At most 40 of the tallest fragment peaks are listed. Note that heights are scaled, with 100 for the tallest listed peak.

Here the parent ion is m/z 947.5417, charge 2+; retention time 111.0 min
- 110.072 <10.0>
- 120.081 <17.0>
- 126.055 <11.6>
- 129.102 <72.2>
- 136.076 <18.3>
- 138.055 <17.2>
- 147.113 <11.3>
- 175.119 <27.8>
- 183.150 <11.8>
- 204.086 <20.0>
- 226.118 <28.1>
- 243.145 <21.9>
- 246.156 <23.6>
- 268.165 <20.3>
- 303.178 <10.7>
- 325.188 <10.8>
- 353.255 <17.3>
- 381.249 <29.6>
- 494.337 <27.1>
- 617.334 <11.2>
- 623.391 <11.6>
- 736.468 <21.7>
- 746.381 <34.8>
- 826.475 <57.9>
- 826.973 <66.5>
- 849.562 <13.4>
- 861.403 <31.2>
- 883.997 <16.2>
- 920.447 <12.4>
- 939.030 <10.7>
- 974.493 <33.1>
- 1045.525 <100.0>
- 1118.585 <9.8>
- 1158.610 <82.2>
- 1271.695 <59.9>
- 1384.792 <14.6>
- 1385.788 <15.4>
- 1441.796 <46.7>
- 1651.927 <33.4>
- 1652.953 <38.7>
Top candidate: KNPLGLLIALDENKEAR
ID confidence: confident
Next best: none close
Elemental formula: C83H144N24O26 | Theoretical neutral mass: 1893.0684 Da | Explained intensity: 74% | Backbone bonds with an ion: 12 of 16 | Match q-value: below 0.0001 | Source protein: Sucrase-isomaltase, intestinal (Mgam, A0A571BF69) | Protein positions: 2600-2616 | Species: Mus musculus | Observed mass: 1893.069 Da
Ion assignments:
- 110.072 <10.0> ?
- 120.081 <17.0> ?
- 126.055 <11.6> ?
- 129.102 <72.2> ?
- 136.076 <18.3> ?
- 138.055 <17.2> ?
- 147.113 <11.3> ?
- 175.119 <27.8> y1
- 183.150 <11.8> ?
- 204.086 <20.0> ?
- 226.118 <28.1> b2-NH3
- 243.145 <21.9> b2
- 246.156 <23.6> y2
- 268.165 <20.3> internal-PLG
- 303.178 <10.7> ?
- 325.188 <10.8> internal-NPL
- 353.255 <17.3> ?
- 381.249 <29.6> internal-PLGL
- 494.337 <27.1> internal-PLGLL
- 617.334 <11.2> y5
- 623.391 <11.6> b6
- 736.468 <21.7> b7
- 746.381 <34.8> y6
- 826.475 <57.9> y15^2
- 826.973 <66.5> y15^2 iso1
- 849.562 <13.4> b8
- 861.403 <31.2> y7
- 883.997 <16.2> ?
- 920.447 <12.4> ?
- 939.030 <10.7> precursor-NH3^2
- 974.493 <33.1> y8
- 1045.525 <100.0> y9
- 1118.585 <9.8> ?
- 1158.610 <82.2> y10
- 1271.695 <59.9> y11
- 1384.792 <14.6> y12
- 1385.788 <15.4> y12 iso1
- 1441.796 <46.7> y13
- 1651.927 <33.4> y15
- 1652.953 <38.7> ?

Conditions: Sample source (organism): Mus musculus. Proteins were proteolysed with trypsin.